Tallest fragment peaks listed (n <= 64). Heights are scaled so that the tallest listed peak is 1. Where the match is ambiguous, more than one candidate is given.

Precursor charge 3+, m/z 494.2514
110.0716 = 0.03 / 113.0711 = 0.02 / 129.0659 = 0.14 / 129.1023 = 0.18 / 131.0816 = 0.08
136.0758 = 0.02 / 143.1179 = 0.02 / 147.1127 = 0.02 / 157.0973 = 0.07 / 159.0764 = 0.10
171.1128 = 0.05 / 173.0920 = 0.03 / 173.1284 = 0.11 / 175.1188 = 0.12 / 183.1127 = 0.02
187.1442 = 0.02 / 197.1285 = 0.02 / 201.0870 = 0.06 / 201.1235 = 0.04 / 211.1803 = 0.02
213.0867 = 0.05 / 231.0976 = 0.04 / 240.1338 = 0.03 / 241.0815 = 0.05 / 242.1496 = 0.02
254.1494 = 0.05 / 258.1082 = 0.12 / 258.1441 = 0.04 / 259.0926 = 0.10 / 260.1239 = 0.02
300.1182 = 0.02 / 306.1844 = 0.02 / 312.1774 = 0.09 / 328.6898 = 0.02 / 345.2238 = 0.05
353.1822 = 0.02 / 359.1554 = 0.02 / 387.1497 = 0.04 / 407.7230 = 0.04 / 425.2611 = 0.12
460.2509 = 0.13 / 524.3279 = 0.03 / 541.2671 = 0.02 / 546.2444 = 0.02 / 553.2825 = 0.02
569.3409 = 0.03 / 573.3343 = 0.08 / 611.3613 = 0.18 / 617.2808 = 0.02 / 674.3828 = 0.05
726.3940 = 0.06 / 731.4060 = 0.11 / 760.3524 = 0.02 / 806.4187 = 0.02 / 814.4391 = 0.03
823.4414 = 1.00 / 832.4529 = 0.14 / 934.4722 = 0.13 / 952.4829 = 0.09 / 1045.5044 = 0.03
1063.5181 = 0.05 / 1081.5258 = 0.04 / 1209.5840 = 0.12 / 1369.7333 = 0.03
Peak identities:
- 175.12: y1
- 312.18: y2
- 425.26: y3
- 524.33: y4
- 611.36: y5
- 306.18: y5^2
- 726.39: y6
- 823.44: y7
- 952.48: y8
- 1081.53: y9
- 541.27: y9^2
- 1209.58: y11
- 159.08: b2
- 806.42: y7-17
- 934.47: y8-18
- 1063.52: y9-18
- 254.15: b3-18
- 131.08: a2
- 129.07: GA internal
- 143.12: IG-28 internal
- 171.11: IG internal
- 173.09: AE-28 internal
- 173.13: SI-28 internal
- 183.11: SI-18 internal
- 201.09: AE internal
- 201.12: SI internal
- 213.09: PD internal
- 231.10: EE-28 internal
- 240.13: SIG-18 internal
- 241.08: EE-18 internal
- 242.15: IGA internal
- 258.11: GAE internal
- 258.14: SIG internal
- 259.09: EE internal
- 300.12: PDS internal
- 387.15: GAEE internal
- 110.07: Imm-H
ID: ASIGAEEPDSVLHR 99%
Modified residues: none | Elemental formula: C62H101N19O23 | Calculated monoisotopic mass: 1479.7318 Da | Matched intensity: 72% | Bonds covered: 11 of 13 | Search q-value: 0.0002 | Source protein: Multifunctional fusion protein (rpoA, A0A060HJ87) | Position in protein: 651-664 | Protein's organism: Nitrososphaera viennensis | Precursor neutral mass: 1479.732 Da | Residues the ladder does not order: A1-S2, G4-A5

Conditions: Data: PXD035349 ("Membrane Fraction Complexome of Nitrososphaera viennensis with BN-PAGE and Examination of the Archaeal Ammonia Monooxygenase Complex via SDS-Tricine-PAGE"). Origin (species): Nitrososphaera viennensis EN76. Digest: trypsin. Instrument of acquisition: Q Exactive HF. Fragments with a clear isotope pattern were recalculated as singly charged ions.